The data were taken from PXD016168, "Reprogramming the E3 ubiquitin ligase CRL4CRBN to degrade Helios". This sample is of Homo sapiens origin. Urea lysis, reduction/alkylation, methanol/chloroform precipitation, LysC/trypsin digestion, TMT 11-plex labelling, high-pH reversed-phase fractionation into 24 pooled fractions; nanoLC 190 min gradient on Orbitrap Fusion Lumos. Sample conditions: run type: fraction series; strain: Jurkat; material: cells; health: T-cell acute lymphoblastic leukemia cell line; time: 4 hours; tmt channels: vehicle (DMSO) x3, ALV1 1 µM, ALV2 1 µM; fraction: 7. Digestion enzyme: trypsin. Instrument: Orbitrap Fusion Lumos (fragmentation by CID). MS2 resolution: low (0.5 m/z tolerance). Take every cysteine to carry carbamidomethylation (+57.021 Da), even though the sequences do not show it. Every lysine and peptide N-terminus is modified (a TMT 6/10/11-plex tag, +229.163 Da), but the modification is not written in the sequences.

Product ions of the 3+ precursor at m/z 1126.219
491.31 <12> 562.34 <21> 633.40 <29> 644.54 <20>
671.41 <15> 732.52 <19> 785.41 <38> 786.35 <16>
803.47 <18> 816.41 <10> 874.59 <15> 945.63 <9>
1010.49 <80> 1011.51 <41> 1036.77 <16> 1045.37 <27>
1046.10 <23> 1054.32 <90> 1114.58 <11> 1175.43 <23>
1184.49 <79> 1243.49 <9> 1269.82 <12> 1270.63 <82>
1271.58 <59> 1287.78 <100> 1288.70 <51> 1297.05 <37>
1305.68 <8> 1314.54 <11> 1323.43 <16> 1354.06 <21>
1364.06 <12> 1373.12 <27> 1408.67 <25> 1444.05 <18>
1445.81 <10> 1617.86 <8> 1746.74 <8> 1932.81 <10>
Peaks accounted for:
ion	m/z
y2	491.31
y3	562.34
y4	633.40
y12++	644.54
b3	671.41
y5	732.52
b4	785.41
b4 isotope	786.35
y6	803.47
y17++	816.41
y7	874.59
y8	945.63
b6	1010.49
b6 isotope	1011.51
b17-H2O++	1036.77
b17++ or y21-H2O++	1045.37
y21++	1054.32
y23++	1184.49
y12-H2O	1269.82
b8	1270.63
b8 isotope	1271.58
y12	1287.78
y12 isotope	1288.70
y25++	1297.05
b24++	1323.43
y26++	1354.06
b25++	1373.12
b27++	1444.05
y14	1445.81
b11	1617.86
b12	1746.74
Peptide: DYYNPQPYPSYEGGAGTPSGTAAAVAADK - confident, 99%
Mods: only the fixed ones
Explained intensity: 88%
Bond coverage: 15 of 28
Protein match: Retinoic acid-induced protein 1 (RAI1, Q7Z5J4)
Protein's organism: Homo sapiens
Measured neutral mass: 3375.635 Da
Order not shown by the fragments: D1-Y3, P5-Q6, P7-Y8, P9-Y11, G13-A15, G16-T17, P18-T21, D28-K29